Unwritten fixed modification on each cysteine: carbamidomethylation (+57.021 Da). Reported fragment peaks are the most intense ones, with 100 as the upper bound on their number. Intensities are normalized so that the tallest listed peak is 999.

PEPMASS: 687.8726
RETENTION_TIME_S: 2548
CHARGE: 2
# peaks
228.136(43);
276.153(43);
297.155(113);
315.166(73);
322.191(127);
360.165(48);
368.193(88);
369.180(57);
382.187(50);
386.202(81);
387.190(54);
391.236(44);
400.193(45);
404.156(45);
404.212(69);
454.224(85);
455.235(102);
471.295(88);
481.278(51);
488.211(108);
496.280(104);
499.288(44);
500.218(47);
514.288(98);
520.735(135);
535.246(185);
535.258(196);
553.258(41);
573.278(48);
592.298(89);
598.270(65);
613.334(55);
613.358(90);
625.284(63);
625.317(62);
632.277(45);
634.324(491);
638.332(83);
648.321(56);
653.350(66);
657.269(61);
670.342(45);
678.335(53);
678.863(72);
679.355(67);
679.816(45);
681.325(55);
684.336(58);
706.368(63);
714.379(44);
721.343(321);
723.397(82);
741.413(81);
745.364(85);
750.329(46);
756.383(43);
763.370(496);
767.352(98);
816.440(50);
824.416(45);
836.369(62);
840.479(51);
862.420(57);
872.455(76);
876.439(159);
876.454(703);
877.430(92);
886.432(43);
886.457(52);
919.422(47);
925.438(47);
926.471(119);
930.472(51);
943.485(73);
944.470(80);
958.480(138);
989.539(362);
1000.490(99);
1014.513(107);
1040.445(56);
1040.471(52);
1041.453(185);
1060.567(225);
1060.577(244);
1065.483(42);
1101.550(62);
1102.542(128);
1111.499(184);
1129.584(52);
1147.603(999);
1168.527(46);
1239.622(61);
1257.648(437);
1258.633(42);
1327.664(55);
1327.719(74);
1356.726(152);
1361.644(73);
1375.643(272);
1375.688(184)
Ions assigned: y2 +EK = 276.153, y3 +Q = 404.212, y4 +M = 535.258, y5 +V = 634.324, y6 +E = 763.370, y6++ = 382.187, y7 +L = 876.454, y8 +L = 989.539, y9 +A = 1060.567, y10 +S = 1147.603, y11++ +Q = 638.332, b2 +VQ = 228.136, b3 +S = 315.166, b4 +A = 386.202, b5 +L = 499.288, b7 +LE = 741.413, b8 +V = 840.479, y3-NH3 = 387.190, y6-H2O = 745.364, y10-H2O = 1129.584, y11-H2O = 1257.648, y11-NH3 = 1258.633, b3-H2O = 297.155, b4-H2O = 368.193, b4-NH3 = 369.180, b5-H2O = 481.278, b7-H2O = 723.397, a5 = 471.295, precursor-H2O++ = 678.863, precursor-NH3++ = 679.355
Shortlist:
1. VQSALLEVMQEK (prob. 0.99)
Mods: none
Elemental formula: C59H103N15O20S
Monoisotopic mass: 1373.7225 Da
Mass error: +6.0 ppm
Bonds covered: 10 of 11
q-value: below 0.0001
Measured neutral mass: 1373.731 Da
Order not fixed by the main ion series: E11-K12

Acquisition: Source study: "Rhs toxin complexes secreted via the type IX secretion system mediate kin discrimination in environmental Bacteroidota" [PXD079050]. The sample was obtained from Chryseobacterium nematophagum. Sample conditions: material: culture supernatant (secreted proteins); time: overnight culture; extract: TCA precipitation. Peptides were produced with trypsin as the protease. Acquired on timsTOF HT.